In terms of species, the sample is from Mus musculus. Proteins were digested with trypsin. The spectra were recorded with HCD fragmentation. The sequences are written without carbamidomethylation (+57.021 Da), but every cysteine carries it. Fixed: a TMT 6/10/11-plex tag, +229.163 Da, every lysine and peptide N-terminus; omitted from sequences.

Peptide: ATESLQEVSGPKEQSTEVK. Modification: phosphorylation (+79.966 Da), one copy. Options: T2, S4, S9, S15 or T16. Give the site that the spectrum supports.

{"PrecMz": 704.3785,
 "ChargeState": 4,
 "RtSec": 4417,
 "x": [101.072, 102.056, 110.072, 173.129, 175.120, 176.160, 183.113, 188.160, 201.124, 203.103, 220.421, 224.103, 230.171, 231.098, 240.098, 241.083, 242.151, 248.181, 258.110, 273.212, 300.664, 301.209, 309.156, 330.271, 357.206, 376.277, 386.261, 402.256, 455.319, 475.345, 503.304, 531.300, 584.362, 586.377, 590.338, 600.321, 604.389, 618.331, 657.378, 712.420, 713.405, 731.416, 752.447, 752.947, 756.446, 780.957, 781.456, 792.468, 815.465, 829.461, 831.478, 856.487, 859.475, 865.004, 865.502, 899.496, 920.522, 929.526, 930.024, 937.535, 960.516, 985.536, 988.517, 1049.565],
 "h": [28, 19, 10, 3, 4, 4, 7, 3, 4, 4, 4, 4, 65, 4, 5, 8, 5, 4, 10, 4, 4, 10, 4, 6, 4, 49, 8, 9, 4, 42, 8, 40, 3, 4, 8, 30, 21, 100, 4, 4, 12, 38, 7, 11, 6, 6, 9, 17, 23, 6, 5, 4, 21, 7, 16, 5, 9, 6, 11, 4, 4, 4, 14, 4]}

Site: S9. Peptide: ATESLQEVS[Phospho]GPKEQSTEVK. Placement on S9 fits b4 at 618.331, b5 at 731.416 and b6 at 859.475; placement on S4 does not. A fit to y9^2 at 752.447, y5 at 792.468 and y6 at 920.522 is obtained with S9 and not with S15. The ion evidence from b3 at 531.300, b4 at 618.331 and b5 at 731.416 matches a modified S9 and not a modification on T2.

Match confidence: almost certain
Fragment assignments:
101.072	immonium Q
102.056	immonium E
173.129	int. SL-28
183.113	int. SL-18
201.124	int. SL
203.103	int. TE-28
230.171	intact tag
231.098	int. TE
240.098	int. QE-18
242.151	int. LQ
258.110	int. QE
273.212	a1
301.209	b1
376.277	y1
402.256	b2
455.319	int. PK
475.345	y2
503.304	a3
531.300	b3
584.362	int. PKE
586.377	y3-18
590.338	a4
600.321	b4-18
604.389	y3
618.331	b4
712.420	int. PKEQ
713.405	b5-18
731.416	b5
752.447	y9^2
752.947	y9^2 iso1
780.957	y10^2
781.456	y10^2 iso1
792.468	y5
815.465	y11-98^2
831.478	a6
859.475	b6
865.004	y12-98^2
920.522	y6
929.526	y13-98^2
930.024	y13-98^2 iso1
960.516	a7
988.517	b7
1049.565	y7